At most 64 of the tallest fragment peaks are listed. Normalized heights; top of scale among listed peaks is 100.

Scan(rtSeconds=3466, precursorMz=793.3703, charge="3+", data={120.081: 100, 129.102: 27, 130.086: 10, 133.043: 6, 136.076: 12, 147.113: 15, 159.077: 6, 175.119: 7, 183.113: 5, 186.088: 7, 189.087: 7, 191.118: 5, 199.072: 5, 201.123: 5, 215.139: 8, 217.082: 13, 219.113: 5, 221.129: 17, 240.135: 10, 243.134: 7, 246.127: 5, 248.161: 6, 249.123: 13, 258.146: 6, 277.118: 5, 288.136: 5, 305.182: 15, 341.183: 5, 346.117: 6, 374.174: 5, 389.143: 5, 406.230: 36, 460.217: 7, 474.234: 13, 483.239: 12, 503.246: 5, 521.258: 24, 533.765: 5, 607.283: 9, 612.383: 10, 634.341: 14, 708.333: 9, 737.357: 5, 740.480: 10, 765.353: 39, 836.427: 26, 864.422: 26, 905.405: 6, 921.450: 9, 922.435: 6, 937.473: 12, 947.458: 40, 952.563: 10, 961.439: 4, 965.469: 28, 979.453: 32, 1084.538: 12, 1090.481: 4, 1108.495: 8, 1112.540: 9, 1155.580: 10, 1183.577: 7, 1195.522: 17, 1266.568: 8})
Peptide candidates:
1) SRSEFTGVTFASEGQC[+57.0215]LDTGTK (prob. 0.99)
Backbone bonds with an ion: 17 of 21; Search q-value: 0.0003; From protein: FeS assembly protein SufB (sufB, Q73PX8); Protein positions: 332-353; Organism: Treponema denticola; Neutral mass: 2377.089 Da; Stretches of unproven order: S1-E4, Q15-C16
Peak identities:
y1	147.113
y2	248.161
y3	305.182
y4	406.230
y5	521.258
y6	634.341
y8	922.435
y9	979.453
y10	1108.495
y11	1195.522
y12	1266.568
b4	460.217
b5	607.283
b6	708.333
b7	765.353
b8	864.422
b9	965.469
b9(2+)	483.239
b10	1112.540
b11	1183.577
y1-H2O	129.102
y1-NH3	130.086
y5-H2O	503.246
y8-NH3	905.405
y9-H2O	961.439
y10-H2O	1090.481
b7-H2O(2+)	374.174
b9-H2O	947.458
b9-H2O(2+)	474.234
a7	737.357
a8	836.427
a9	937.473
a10	1084.538
a11	1155.580
int(TG)	159.077
int(VT-H2O)	183.113
int(GQ)	186.088
int(SE-CO)	189.087
int(FA-CO)	191.118
int(SE-H2O)	199.072
int(VT)	201.123
int(SE)	217.082
int(FA)	219.113
int(FT-CO)	221.129
int(TGV-H2O)	240.135
int(FT)	249.123
int(TGV)	258.146
int(EF)	277.118
int(GQC[+57.0215])	346.117
imm F	120.081
imm C(cam)	133.043

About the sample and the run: The sample analysed here came from Treponema denticola ATCC 35405. Recorded for this sample: strain: ATCC 35405. Proteins were subjected to digestion with trypsin. The instrument in this experiment was Q Exactive; ions were fragmented by HCD.